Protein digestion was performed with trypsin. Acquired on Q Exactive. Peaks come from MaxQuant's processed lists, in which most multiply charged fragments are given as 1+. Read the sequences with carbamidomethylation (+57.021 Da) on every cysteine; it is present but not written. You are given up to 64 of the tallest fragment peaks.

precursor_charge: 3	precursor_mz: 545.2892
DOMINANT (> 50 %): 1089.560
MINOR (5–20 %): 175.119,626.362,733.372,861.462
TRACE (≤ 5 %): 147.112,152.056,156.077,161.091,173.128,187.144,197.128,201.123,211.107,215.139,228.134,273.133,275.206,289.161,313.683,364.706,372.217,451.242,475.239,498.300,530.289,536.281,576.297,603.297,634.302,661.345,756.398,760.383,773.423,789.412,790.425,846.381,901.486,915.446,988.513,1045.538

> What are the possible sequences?
1) VRELQFQVDEDKK (99%)

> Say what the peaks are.
y1 at 147.112, y2 at 275.206, y5 at 634.302, y6 at 733.372, b4 at 498.300, b5 at 626.362, b5^2+ at 313.683, b6 at 773.423, b7 at 901.486, b7^2+ at 451.242, y3-18 at 372.217, b6-17 at 756.398

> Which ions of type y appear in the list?
y1, y2, y5 and y6.

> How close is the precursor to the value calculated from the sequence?
The calculated m/z equals 545.2897; accordingly, the error equals -0.8 ppm.